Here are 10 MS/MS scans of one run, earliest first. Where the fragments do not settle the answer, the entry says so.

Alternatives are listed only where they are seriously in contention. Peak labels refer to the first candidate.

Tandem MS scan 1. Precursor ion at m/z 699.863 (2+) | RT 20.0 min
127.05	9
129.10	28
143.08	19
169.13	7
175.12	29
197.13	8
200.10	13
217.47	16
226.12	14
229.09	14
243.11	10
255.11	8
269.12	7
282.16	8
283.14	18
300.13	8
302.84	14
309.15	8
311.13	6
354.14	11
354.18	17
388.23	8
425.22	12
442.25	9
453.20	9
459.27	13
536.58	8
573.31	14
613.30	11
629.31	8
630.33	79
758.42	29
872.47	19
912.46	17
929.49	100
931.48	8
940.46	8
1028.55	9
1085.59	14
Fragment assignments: 175.12 y_1, 388.23 y_3, 459.27 y_4, 573.31 y_5, 630.33 y_6, 758.42 y_7, 872.47 y_8, 929.49 y_9, 1028.55 y_10, 1085.59 y_11, 143.08 b_2, 200.10 b_3, 940.46 b_11, 442.25 y_4-NH3, 613.30 y_6-NH3, 912.46 y_9-NH3, 354.14 b_5-NH3, 453.20 b_6-NH3, 229.09 int(GNG), 243.11 int(AGN), 300.13 int(NAN)
Top hit: AAGNGVGNKGNANVR
ID confidence: 99%
Share of listed intensity explained: 68%; Cleavages seen: 12 of 14

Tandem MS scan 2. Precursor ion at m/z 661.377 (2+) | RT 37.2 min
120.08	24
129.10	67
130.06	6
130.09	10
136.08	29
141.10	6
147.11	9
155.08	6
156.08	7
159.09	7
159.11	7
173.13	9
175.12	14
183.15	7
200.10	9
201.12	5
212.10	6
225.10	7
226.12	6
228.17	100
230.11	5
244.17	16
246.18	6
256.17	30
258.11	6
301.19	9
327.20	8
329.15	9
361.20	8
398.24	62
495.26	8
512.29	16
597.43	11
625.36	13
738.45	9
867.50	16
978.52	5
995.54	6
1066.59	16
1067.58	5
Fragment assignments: 147.11 y_1, 244.17 y_2, 301.19 y_3, 398.24 y_4, 512.29 y_5, 625.36 y_6, 738.45 y_7, 867.50 y_8, 1066.59 y_10, 256.17 b_2, 327.20 b_3, 130.09 y_1-NH3, 495.26 y_5-NH3, 978.52 y_9-NH3, 129.10 a_1, 228.17 a_2, 155.08 int(PG), 200.10 int(AQ), 212.10 int(NP), 230.11 int(QE-CO), 258.11 int(QE), 329.15 int(AQE)
Top hit: K[+27.9949]VAQEIINPGPK
ID confidence: 75%
Also possible: [+27.9949]-KVAQEIINPGPK - 10%
The peaks do not settle the modification site.

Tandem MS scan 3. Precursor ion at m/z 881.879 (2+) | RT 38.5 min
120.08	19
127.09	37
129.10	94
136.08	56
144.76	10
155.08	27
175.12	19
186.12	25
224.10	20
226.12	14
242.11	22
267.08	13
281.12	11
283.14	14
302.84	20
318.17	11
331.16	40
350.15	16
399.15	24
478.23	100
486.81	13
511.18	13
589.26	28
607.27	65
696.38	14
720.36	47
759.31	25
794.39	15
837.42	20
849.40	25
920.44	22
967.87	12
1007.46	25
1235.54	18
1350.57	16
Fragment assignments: 331.16 y_3, 478.23 y_4, 607.27 y_5, 720.36 y_6, 849.40 y_7, 920.44 y_8, 1007.46 y_9, 1235.54 y_12, 1350.57 y_13, 155.08 b_2, 242.11 b_3, 129.10 y_1-H2O, 589.26 y_5-H2O, 224.10 b_3-H2O, 281.12 b_4-H2O, 511.18 b_6-NH3, 127.09 a_2, 120.08 immonium F
Top hit: GPSGNDGGNSAEIEFD[-18.0106]SK
ID confidence: 70%
Also possible: GPSGNDGGNSAEIEFDS[-18.0106]K - 20%
The peaks do not settle the modification site.

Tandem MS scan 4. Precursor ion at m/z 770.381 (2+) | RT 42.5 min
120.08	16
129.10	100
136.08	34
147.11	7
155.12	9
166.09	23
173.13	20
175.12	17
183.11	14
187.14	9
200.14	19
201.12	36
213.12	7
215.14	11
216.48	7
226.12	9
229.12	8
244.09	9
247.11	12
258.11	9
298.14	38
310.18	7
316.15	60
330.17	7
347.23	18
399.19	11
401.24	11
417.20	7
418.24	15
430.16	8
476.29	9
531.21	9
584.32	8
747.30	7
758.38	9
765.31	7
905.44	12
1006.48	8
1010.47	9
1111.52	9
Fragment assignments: 347.23 y_3, 1010.47 y_9, 1111.52 y_10, 201.12 b_2, 316.15 b_3, 401.24 y_4-NH3, 183.11 b_2-H2O, 298.14 b_3-H2O, 173.13 a_2, 330.17 int(DLT), 417.20 int(SDLT), 430.16 int(GDQE), 476.29 int(YAKL), 136.08 immonium Y
Top hit: LSDLTGDQEYAKLS
ID confidence: 85%
Also possible: something else - 15%
Share of listed intensity explained: 43%; Cleavages seen: 5 of 13

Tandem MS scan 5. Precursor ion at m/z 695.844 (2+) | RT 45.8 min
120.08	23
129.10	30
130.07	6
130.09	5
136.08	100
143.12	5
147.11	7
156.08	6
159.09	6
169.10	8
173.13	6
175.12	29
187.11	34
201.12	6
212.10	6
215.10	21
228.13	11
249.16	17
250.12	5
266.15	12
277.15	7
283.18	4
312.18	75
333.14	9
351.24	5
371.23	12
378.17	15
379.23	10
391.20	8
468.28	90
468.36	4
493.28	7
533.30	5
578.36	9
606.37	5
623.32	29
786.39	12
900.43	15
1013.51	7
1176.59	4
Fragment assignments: 175.12 y_1, 312.18 y_2, 623.32 y_5, 786.39 y_6, 900.43 y_7, 1013.51 y_8, 1176.59 y_9, 215.10 b_2, 378.17 b_3, 187.11 a_2, 228.13 int(LN), 249.16 int(YL-CO), 277.15 int(YL), 391.20 int(YLN), 136.08 immonium Y
Top hit: DVYLNYPVDHR
ID confidence: 99%
Share of listed intensity explained: 57%; Cleavages seen: 7 of 10

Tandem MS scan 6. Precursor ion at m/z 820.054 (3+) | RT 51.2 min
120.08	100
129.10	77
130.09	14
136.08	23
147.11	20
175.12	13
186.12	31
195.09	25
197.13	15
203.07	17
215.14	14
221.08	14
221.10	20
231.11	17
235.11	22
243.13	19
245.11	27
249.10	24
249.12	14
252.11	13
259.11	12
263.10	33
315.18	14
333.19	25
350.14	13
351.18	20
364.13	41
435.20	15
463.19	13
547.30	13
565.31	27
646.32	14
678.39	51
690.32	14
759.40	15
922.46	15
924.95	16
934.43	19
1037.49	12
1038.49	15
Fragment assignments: 221.08 y_2, 195.09 b_2, 252.11 b_3, 351.18 b_4, 565.31 b_6, 678.39 b_7, 924.95 b_20++, 203.07 y_2-H2O, 350.14 y_3-H2O, 547.30 b_6-H2O, 1037.49 b_22-NH3++, 120.08 immonium F
Top hit: HGGVTLIKGPSGNDGGNSAEIEFDS
ID confidence: 90%
Share of listed intensity explained: 35%; Cleavages seen: 7 of 24

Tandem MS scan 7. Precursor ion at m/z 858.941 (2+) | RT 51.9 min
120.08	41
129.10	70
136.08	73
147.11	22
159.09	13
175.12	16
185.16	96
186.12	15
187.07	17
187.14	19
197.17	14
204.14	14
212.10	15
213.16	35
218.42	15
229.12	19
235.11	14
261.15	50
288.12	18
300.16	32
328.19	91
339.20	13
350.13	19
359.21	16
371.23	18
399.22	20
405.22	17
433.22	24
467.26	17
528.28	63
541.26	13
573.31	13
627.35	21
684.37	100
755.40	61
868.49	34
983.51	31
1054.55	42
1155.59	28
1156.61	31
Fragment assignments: 147.11 y_1, 204.14 y_2, 261.15 y_3, 528.28 y_6, 627.35 y_7, 684.37 y_8, 755.40 y_9, 868.49 y_10, 983.51 y_11, 1054.55 y_12, 1155.59 y_13, 213.16 b_2, 328.19 b_3, 399.22 b_4, 129.10 y_1-H2O, 186.12 y_2-H2O, 185.16 a_2, 371.23 a_4, 187.07 int(DA), 229.12 int(ID), 235.11 int(AY), 288.12 int(TAD), 300.16 int(IDA), 350.13 int(DAY), 136.08 immonium Y
Top hit: VIDAYTADLAGVD[-18.0106]GIGGK
ID confidence: 85%
Also possible: something else - 15%
Share of listed intensity explained: 78%; Cleavages seen: 14 of 17

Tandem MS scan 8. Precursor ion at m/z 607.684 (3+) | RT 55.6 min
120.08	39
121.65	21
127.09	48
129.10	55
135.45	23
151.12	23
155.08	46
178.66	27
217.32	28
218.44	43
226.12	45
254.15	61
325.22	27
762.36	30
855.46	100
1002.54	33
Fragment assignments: 855.46 y_7, 1002.54 y_8, 155.08 b_2, 254.15 b_3, 127.09 a_2, 226.12 int(PQ), 120.08 immonium F
Top hit: GPVVLPQKFPLNNELR
ID confidence: 90%
Share of listed intensity explained: 57%; Cleavages seen: 4 of 15

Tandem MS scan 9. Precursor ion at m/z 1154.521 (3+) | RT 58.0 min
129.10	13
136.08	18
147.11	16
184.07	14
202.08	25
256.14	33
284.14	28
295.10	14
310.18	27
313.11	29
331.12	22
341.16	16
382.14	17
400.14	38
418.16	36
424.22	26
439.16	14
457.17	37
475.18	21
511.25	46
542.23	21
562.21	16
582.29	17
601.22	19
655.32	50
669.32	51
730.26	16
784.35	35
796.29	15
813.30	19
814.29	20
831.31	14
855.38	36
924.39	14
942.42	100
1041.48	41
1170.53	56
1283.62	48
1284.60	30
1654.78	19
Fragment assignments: 147.11 y_1, 310.18 y_2, 424.22 y_3, 511.25 y_4, 582.29 y_5, 669.32 y_6, 784.35 y_7, 855.38 y_8, 942.42 y_9, 1041.48 y_10, 1170.53 y_11, 1283.62 y_12, 1654.78 y_16, 331.12 b_3, 418.16 b_4, 475.18 b_5, 562.21 b_6, 129.10 y_1-H2O, 313.11 b_3-H2O, 400.14 b_4-H2O, 457.17 b_5-H2O, 601.22 b_7-H2O, 730.26 b_8-H2O, 831.31 b_9-H2O, 184.07 int(SN-H2O), 202.08 int(SN), 256.14 int(PW-CO), 284.14 int(PW), 341.16 int(PWG), 542.23 int(PWGSN), 655.32 int(PWGSNI), 136.08 immonium Y
Top hit: [+27.9949]-TSNSGSGETYAGNVGNPWGSNIIEVSADSASNYK
ID confidence: 85%
Also possible: something else - 15%
Share of listed intensity explained: 87%; Cleavages seen: 17 of 33

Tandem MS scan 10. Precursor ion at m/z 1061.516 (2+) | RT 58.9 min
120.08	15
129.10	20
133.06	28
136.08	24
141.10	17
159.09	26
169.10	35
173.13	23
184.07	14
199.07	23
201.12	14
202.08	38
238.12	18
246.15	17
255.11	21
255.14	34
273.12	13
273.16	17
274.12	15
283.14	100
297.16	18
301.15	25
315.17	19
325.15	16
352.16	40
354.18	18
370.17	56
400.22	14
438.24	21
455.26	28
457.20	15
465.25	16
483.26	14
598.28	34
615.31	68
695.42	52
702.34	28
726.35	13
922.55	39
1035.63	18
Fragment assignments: 133.06 y_1, 246.15 y_2, 615.31 y_6, 702.34 y_7, 202.08 b_3, 301.15 b_4, 400.22 b_5, 315.17 y_3-H2O, 598.28 y_6-NH3, 184.07 b_3-H2O, 283.14 b_4-H2O, 726.35 b_8-H2O, 273.16 a_4, 141.10 int(PA-CO), 169.10 int(PA), 173.13 int(SL-CO), 201.12 int(SL), 255.11 int(GNT-H2O), 273.12 int(GNT), 274.12 int(SW), 370.17 int(SPAN), 483.26 int(PANSL), 136.08 immonium Y, 159.09 immonium W
Top hit: GGSVVASWIQGNTYSPANSLN
ID confidence: 90%
Share of listed intensity explained: 63%; Cleavages seen: 7 of 20

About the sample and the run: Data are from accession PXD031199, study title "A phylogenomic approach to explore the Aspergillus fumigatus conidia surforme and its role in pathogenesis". Experimental condition: material: conidial surface peptides (trypsin shaving); medium: potato dextrose agar. Cleaved with trypsin. Acquisition was done on Q Exactive HF.